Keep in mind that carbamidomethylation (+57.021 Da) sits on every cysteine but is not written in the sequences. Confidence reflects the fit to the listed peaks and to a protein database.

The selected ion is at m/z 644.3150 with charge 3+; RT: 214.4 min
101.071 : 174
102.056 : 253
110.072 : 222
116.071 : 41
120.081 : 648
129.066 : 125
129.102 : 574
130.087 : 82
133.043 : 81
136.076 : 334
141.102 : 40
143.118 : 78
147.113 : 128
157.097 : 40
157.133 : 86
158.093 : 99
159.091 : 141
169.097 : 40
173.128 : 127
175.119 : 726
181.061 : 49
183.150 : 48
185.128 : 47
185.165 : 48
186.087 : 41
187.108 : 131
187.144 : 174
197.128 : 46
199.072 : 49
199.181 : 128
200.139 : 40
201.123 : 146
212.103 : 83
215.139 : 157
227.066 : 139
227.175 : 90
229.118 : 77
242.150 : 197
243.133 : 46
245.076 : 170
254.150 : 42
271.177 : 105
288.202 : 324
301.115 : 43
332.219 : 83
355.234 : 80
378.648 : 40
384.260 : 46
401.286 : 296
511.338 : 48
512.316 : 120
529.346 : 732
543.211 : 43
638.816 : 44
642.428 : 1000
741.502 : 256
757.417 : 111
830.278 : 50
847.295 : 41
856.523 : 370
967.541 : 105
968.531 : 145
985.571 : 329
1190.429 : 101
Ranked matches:
1. AGN(+0.98)GQNSCGVEDVLQLLR 0.95
Molecular formula: C78H131N25O30S
Theoretical neutral mass: 1929.9214 Da
Matched intensity: 69%
Protein's organism: Homo sapiens
Residues whose order the peaks leave open: A1-G2, N3-G4, Q5-N6, S7-G9
Peak labels: 101.071: a2, 102.056: imm E, 129.066: b2, 129.102: int GV-CO, 133.043: imm C(cam), 157.097: int GV, 158.093: y1-NH3, 175.119: y1, 186.087: int GQ, 199.181: int LL-CO, 201.123: int VE-CO, 227.066: b3-NH3, 227.175: int LL, 229.118: int VE, 242.150: int LQ, 245.076: int ED, 271.177: y2-NH3, 288.202: y2, 301.115: b4, 355.234: int LQL, 384.260: y3-NH3, 401.286: y3, 511.338: y4-H2O, 512.316: y4-NH3, 529.346: y4, 543.211: b6, 642.428: y5, 741.502: y6, 830.278: b9-NH3, 847.295: b9, 856.523: y7, 967.541: y8-H2O, 968.531: y8-NH3, 985.571: y8, 1190.429: b12

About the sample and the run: Sample origin: Homo sapiens. The peptides result from digestion with trypsin. Dissociation method: HCD.